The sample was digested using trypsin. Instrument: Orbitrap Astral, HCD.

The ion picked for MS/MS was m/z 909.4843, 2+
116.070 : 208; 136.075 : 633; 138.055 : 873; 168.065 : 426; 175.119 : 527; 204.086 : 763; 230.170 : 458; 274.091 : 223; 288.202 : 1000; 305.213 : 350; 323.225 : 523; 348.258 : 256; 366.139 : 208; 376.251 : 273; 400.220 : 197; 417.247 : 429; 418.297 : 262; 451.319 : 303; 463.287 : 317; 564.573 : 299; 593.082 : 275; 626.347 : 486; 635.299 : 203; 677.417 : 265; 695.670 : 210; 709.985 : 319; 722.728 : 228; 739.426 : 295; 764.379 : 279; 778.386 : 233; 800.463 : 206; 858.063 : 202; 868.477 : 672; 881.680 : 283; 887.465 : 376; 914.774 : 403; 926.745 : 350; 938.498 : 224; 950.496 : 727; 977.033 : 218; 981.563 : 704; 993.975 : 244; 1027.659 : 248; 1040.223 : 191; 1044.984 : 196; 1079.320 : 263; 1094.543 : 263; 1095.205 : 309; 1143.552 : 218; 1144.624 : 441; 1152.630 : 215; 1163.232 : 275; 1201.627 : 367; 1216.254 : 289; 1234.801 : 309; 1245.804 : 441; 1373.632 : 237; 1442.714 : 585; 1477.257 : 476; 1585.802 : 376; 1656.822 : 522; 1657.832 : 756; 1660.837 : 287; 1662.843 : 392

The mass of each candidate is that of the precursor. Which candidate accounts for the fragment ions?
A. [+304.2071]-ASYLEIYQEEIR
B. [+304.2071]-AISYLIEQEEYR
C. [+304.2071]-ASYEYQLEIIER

A, that is, [+304.2071]-ASYLEIYQEEIR. Matching the b and y ions to the spectrum gives 12 for A, 4 for B and 6 for C.

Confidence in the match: firm
Identified fragments: 288.202: y2; 950.496: y7; 981.563: b6; 868.477: b5; 136.075: immonium Y; 1442.714: y11; 175.119: y1; 626.347: b3; 1144.624: b7; 417.247: y3; 305.213: intact tag; 463.287: b2; 739.426: b4; 376.251: b1; 348.258: a1; 400.220: y3-NH3